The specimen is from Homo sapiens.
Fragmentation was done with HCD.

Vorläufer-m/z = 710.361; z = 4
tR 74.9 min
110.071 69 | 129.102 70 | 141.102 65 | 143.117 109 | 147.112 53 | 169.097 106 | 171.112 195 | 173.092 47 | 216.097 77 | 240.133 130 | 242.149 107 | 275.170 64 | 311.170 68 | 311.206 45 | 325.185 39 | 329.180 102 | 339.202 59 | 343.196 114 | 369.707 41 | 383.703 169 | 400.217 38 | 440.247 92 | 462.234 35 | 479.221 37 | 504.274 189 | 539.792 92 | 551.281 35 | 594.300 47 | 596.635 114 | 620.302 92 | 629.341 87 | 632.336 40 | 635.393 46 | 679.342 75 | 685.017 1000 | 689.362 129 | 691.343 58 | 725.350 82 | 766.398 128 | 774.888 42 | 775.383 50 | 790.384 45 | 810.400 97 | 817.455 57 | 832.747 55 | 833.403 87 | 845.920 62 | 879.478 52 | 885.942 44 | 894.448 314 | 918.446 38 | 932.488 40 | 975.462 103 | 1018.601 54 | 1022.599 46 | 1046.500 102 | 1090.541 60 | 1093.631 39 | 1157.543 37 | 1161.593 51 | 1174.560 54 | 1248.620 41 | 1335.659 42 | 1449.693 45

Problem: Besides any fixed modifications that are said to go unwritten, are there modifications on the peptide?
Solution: No.

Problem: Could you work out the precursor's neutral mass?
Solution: Applying (m/z − 1.00728) × 4 yields 2837.415 Da.

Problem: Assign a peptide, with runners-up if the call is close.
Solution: VAATPPPSTASAPAAVNSSASADKPLSNMK
Confidence: 0.99

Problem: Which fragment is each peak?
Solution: 129.102: y_1-H2O, 143.117: a_2, 147.112: y_1, 171.112: b_2, 240.133: APA internal, 242.149: b_3, 311.170: APAA internal, 325.185: b_4-H2O, 339.202: PAAV internal, 343.196: b_4, 440.247: b_5, 479.221: y_4, 551.281: PPPSTA internal, 596.635: y_18+++, 689.362: y_6, 725.350: y_14++, 774.888: y_15++, 775.383: y_15++ 13C, 810.400: y_16++, 817.455: y_7, 832.747: y_26+++, 845.920: y_17++, 885.942: y_18-NH3++, 894.448: y_18++, 932.488: y_8, 1161.593: y_11, 1248.620: y_12, 1335.659: y_13, 1449.693: y_14

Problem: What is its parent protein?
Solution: Poly [ADP-ribose] polymerase 1 (PARP1, P09874), residues 365 to 394.

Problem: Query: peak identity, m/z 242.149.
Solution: The m/z 242.149 peak is b_3, meaning the first 3 residues (VAA), charge 1+.

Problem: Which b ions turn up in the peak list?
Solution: b2, b3, b4 and b5.